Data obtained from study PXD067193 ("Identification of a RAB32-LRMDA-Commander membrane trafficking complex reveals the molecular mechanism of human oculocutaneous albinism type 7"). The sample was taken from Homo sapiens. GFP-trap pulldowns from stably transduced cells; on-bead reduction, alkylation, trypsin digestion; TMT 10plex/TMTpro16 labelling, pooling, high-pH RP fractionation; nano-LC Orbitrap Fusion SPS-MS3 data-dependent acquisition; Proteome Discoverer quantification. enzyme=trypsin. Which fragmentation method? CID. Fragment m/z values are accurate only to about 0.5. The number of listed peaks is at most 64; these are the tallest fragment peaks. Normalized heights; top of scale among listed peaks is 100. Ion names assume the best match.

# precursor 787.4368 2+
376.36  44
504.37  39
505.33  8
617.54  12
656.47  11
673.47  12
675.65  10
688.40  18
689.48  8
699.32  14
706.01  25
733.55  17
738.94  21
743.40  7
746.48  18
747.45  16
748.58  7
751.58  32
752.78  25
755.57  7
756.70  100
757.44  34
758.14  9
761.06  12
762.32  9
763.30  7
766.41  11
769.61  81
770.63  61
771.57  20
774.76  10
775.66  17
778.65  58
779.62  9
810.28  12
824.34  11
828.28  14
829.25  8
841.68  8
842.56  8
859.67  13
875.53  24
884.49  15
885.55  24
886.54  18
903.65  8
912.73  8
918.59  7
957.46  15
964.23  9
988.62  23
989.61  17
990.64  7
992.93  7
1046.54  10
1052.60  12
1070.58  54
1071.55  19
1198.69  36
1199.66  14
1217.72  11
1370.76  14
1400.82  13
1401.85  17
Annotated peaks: 778.65 precursor-H2O^2+, 1070.58 b9, 376.36 y1, 504.37 y2, 1198.69 b10, 875.53 y5, 988.62 y6, 1071.55 b9 isotope, 746.48 y4, 989.61 y6 isotope, 957.46 b8, 699.32 b6, 1199.66 b10 isotope, 617.54 y3, 673.47 y9^2+, 1052.60 b9-H2O, 1217.72 y8, 505.33 y2 isotope
Best hit: DLQTQLEELQK(+229.16)
Certainty: near certain, 99%
Other contenders: nothing close
Modifications: a TMT 6/10/11-plex tag on K11 | Formula: C65[13C]4H117N16[15N]O24 | Precursor error: +1.8 ppm | Matched intensity: 35% | From protein: Golgin subfamily A member 4 (GOLGA4, Q13439) | Protein positions: 2076-2086 | Measured neutral mass: 1572.859 Da | Order not shown by the fragments: D1-L2, T4-Q5